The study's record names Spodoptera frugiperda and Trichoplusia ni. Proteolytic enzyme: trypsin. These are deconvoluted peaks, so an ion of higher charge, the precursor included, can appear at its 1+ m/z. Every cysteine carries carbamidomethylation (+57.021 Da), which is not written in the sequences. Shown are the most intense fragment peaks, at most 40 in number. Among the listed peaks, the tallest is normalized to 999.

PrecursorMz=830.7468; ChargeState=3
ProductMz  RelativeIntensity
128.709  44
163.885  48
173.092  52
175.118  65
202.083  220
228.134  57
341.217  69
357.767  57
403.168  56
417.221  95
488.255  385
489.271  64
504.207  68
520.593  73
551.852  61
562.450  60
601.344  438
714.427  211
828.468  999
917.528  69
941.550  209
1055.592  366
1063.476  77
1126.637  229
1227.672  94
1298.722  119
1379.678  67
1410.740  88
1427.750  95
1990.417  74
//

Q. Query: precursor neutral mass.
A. The value is 2489.219 Da, the product of (m/z − 1.00728) and 3.

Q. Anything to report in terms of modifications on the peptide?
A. The answer is no.

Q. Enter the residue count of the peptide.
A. 23 amino acid residues.

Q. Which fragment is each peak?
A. 175.118 y1, 417.221 y3, 488.255 y4, 601.344 y5, 714.427 y6, 828.468 y7, 941.550 y8, 1055.592 y9, 1126.637 y10, 1227.672 y11, 1298.722 y12, 1427.750 y13, 202.083 b2, 504.207 b5, 1063.476 b10, 1410.740 y13-NH3, 173.092 internal-AT, 228.134 internal-NL, 341.217 internal-LNL

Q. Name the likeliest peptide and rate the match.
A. NSSNTMESLVEATANLNLLANQR (confidence 0.99)

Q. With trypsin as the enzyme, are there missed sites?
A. No, none.

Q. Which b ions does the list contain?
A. b2, b5 and b10.